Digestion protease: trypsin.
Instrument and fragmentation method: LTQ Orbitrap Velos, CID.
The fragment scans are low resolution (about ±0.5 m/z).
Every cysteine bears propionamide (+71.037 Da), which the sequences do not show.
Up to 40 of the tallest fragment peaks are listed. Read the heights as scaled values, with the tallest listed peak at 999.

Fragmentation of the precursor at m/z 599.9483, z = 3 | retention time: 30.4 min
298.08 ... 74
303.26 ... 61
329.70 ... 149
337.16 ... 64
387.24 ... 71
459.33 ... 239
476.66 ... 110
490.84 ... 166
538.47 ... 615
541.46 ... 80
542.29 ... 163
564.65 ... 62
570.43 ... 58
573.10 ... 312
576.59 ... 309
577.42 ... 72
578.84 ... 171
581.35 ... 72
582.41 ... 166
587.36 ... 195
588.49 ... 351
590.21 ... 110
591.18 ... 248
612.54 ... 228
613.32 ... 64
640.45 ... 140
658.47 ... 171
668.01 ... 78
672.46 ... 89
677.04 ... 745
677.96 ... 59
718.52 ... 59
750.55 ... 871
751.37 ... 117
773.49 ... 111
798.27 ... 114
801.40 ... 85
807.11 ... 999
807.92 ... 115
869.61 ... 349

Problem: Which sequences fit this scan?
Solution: ANLM[Oxidation]EAAEGEKFENTK, very high, 99%

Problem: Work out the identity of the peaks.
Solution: 476.66 (y8^2), 541.46 (y9^2 +E), 612.54 (y11^2 +AA), 677.04 (y12^2 +E), 750.55 (y13^2 +M[Oxidation]), 807.11 (y14^2 +L), 538.47 (y14^3), 668.01 (y12-H2O^2), 576.59 (y15^3 or y10^2)

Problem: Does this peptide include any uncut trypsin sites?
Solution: Missed cleavages: 1; C-terminal to K11.

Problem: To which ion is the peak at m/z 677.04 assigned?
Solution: The ion y12^2 accounts for m/z 677.04: the last 12 residues (EAAEGEKFENTK), charge 2+.

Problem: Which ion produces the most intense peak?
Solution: m/z 807.11 = y14^2; the last 14 residues (LMEAAEGEKFENTK), charge 2+.